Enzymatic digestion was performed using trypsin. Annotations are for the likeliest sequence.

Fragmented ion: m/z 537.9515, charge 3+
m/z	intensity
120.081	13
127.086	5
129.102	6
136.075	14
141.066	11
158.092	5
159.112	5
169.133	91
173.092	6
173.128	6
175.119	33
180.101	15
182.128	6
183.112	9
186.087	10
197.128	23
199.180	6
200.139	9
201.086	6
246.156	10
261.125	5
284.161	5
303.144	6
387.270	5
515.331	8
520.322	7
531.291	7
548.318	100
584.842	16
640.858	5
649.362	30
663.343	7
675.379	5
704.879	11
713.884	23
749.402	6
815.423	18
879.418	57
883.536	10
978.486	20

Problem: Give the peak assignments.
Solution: {"y1+ +R": 175.119, "y3+ +VL": 387.270, "y4+ +Q": 515.331, "y8+": 883.536, "y9++ +R": 520.322, "y10++ +E": 584.842, "y11++ +E": 649.362, "y12++ +E": 713.884, "y13++ +A": 749.402, "b3+ +GGA": 186.087, "y12-H2O++": 704.879, "a3+": 158.092}

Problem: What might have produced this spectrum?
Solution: {"GGAEEERPSALQVLR": "99%"}

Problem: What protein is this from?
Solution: IBB domain-containing protein (PTSG_03364, F2U4Y7, Salpingoeca rosetta), residues 81 to 95.

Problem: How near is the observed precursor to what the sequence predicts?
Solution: By calculation the m/z is 537.9532, which means an error of -3.1 ppm.

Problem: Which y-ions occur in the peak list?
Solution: y1, y3, y4, y8, y9, y10, y11, y12 and y13.

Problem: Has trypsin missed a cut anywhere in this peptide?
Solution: No missed sites.